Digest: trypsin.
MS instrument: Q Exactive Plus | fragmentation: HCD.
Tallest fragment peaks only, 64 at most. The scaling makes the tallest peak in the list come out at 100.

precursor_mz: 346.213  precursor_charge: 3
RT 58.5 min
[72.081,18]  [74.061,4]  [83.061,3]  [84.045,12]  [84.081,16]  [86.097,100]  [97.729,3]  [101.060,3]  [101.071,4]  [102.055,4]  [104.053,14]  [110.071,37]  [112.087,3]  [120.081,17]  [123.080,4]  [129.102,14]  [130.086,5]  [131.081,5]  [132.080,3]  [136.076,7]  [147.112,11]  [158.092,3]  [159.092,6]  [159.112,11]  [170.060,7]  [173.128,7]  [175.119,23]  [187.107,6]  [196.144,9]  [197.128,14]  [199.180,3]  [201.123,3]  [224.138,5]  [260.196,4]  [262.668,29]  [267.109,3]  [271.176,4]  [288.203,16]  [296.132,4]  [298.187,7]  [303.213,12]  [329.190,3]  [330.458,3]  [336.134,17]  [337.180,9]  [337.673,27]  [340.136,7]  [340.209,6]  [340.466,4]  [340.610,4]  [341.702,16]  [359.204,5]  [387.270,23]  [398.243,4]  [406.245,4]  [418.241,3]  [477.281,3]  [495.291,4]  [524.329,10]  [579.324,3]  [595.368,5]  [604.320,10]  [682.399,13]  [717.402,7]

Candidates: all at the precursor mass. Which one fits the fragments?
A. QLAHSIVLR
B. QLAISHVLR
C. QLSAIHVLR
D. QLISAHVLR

D, which is QLISAHVLR. Matching the b and y ions to the spectrum gives 4 for A, 6 for B, 6 for C and 10 for D.

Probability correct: 0.99
Annotated peaks: y1 (175.12), y2 (288.20), y3 (387.27), y4 (524.33), y4++ (262.67), y5 (595.37), y5++ (298.19), y6 (682.40), y6++ (341.70), y7++ (398.24), y1-NH3 (158.09), y2-NH3 (271.18), b2-H2O (224.14), b5-H2O (495.29), a1 (101.07), p-H2O+++ (340.21), internal IS-CO (173.13), internal IS (201.12), internal SAH (296.13), V immonium (72.08), Q-NH3 immonium (84.05), L/I immonium (86.10), H immonium (110.07), R-NH3 immonium (112.09)